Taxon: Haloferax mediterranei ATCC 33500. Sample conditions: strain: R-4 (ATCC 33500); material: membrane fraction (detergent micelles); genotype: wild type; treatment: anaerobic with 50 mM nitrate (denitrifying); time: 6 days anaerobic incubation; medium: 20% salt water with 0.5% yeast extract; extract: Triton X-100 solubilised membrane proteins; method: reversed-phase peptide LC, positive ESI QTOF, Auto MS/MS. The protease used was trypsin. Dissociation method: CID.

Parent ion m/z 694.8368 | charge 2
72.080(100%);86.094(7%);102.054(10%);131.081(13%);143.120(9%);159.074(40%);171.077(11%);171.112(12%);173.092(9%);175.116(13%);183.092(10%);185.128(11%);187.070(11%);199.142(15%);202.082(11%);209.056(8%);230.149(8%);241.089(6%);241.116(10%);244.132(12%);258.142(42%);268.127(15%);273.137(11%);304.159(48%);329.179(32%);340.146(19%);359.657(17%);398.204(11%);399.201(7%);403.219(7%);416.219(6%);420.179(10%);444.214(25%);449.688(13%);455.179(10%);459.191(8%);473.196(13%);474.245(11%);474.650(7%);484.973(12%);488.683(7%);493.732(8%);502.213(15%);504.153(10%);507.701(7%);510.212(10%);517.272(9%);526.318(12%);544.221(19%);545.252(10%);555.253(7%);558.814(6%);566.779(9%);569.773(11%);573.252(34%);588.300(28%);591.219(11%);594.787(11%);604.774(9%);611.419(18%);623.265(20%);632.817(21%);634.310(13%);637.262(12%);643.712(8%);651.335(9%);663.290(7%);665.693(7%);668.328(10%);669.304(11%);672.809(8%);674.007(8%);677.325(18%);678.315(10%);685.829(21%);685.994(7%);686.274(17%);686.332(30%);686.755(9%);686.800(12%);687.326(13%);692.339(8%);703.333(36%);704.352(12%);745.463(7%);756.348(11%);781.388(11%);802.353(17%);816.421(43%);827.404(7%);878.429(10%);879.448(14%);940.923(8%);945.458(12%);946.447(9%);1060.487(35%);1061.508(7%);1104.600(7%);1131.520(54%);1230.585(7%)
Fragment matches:
175.116 → y1 +R
304.159 → y2 +E
517.272 → y4 +NV
588.300 → y5 +A
703.333 → y6 +D
816.421 → y7 +L
945.458 → y8 +E
1060.487 → y9 +D
1131.520 → y10 +A
1230.585 → y11 +V
159.074 → b2 +TG
258.142 → b3 +V
329.179 → b4 +A
444.214 → b5 +D
573.252 → b6 +E
686.332 → b7 +L
668.328 → b7-H2O
131.081 → a2
230.149 → a3
545.252 → a6
685.829 → precursor-H2O++
171.112 → internal VA
187.070 → internal AD
72.080 → immonium V
86.094 → immonium L/I
102.054 → immonium E
Candidate peptides:
1. TGVADELDANVER (99%)
Elemental formula: C56H93N17O24 | Theoretical neutral mass: 1387.6579 Da | Error: +0.8 ppm | Cleavages seen: 10 of 12 | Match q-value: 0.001 | Measured neutral mass: 1387.659 Da | Specificity: one end was not made by the enzyme | Residues whose order the peaks leave open: T1-G2, N10-V11